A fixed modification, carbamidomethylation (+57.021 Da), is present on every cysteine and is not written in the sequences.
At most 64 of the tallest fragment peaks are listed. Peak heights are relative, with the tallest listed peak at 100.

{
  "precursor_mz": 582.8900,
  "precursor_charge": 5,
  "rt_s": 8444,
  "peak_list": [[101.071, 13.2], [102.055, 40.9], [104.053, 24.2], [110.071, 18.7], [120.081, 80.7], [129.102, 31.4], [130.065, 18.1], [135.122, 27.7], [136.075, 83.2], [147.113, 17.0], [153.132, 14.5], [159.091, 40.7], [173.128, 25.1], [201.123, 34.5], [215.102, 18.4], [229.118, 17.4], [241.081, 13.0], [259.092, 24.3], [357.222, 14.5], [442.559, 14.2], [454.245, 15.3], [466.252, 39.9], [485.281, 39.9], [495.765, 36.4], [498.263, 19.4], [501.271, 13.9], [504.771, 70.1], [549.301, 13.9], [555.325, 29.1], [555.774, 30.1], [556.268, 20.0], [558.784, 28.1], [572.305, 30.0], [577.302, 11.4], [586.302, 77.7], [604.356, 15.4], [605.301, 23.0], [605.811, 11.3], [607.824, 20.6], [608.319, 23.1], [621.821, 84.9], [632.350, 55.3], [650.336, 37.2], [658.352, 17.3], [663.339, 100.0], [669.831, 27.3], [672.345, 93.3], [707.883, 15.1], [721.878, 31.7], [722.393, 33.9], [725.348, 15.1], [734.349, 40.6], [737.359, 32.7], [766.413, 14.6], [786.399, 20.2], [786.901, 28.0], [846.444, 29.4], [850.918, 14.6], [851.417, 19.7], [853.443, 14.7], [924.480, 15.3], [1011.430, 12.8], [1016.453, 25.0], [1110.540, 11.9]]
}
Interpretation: RSRGFGFVTYATVEEVDAAMNARPHK selected as M+1
How sure: probable, 90%
Precursor neutral mass: 2909.414 Da (M+1 peak)
Ions assigned: 102.055 (imm E), 104.053 (imm M), 110.071 (imm H), 120.081 (imm F), 129.102 (y1-H2O), 136.075 (imm Y), 147.113 (y1), 173.128 (VT-CO internal), 201.123 (VT internal), 215.102 (VD internal), 229.118 (VE internal), 241.081 (EE-H2O internal), 259.092 (EE internal), 454.245 (b8^2+), 495.765 (b9-H2O^2+), 498.263 (y9^2+), 504.771 (b9^2+), 555.774 (y10^2+), 577.302 (b10-H2O^2+), 586.302 (b10^2+), 621.821 (b11^2+), 663.339 (b12-H2O^2+), 669.831 (y12^2+), 672.345 (b12^2+), 721.878 (b13^2+), 725.348 (y13-H2O^2+), 734.349 (y13^2+), 786.399 (b14^2+), 786.901 (b14^2+ 13C), 850.918 (b15^2+), 851.417 (b15^2+ 13C), 853.443 (y7), 924.480 (y8), 1110.540 (y10)

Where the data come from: Taxonomy: Homo sapiens. Proteolysis: trypsin. Fragmentation technique: HCD.